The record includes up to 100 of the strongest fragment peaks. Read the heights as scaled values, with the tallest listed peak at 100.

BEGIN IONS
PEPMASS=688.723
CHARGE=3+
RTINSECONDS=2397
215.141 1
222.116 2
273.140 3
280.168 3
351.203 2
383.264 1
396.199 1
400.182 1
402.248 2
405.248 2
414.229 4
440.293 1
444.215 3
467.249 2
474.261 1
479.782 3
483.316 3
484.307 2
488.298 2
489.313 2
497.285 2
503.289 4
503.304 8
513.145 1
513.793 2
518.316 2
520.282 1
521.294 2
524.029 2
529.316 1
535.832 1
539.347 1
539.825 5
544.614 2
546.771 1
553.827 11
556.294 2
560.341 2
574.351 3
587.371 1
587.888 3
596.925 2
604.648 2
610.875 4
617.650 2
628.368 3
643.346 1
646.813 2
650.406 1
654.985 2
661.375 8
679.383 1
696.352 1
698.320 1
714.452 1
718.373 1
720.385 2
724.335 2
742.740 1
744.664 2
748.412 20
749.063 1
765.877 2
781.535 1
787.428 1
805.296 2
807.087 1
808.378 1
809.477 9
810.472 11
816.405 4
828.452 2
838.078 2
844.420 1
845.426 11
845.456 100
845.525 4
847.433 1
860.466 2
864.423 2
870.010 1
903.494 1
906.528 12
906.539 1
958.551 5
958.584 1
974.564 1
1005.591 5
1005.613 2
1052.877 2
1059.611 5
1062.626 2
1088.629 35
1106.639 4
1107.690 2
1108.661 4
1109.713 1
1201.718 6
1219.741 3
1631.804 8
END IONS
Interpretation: INVRPGTAPVTIPSSATLNR 90%
Theoretical neutral mass: 2063.1487 Da
Neutral mass: 2063.147 Da
Order not shown by the fragments: I1-R4, P5-A8, S15-A16, L18-R20
Fragment assignments:
402.248	y3
503.289	y4
661.375	y6
748.412	y7
845.456	y8
958.551	y9
479.782	y9^2
628.368	y12^2
483.316	b4
809.477	b8
906.528	b9
1005.591	b10
1106.639	b11
553.827	b11^2
1219.741	b12
643.346	y6-H2O
414.229	y8-H2O^2
521.294	y10-H2O^2
860.466	y17-H2O^2
1088.629	b11-H2O
1201.718	b12-H2O
215.141	int(TI)
444.215	int(PSSAT)

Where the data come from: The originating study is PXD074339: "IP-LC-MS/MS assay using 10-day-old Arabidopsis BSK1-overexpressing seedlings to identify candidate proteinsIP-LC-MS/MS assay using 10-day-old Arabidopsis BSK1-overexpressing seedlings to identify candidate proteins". Organism: Arabidopsis thaliana. Seedling proteins extracted in sucrose/Tris buffer, anti-GFP magnetic bead immunoprecipitation, DTT reduction, iodoacetamide alkylation, trypsin digestion; Easy-nLC 1200 coupled to timsTOF Pro LC-MS/MS. enzyme=trypsin. Acquisition details: instrument timsTOF Pro, fragmentation CID.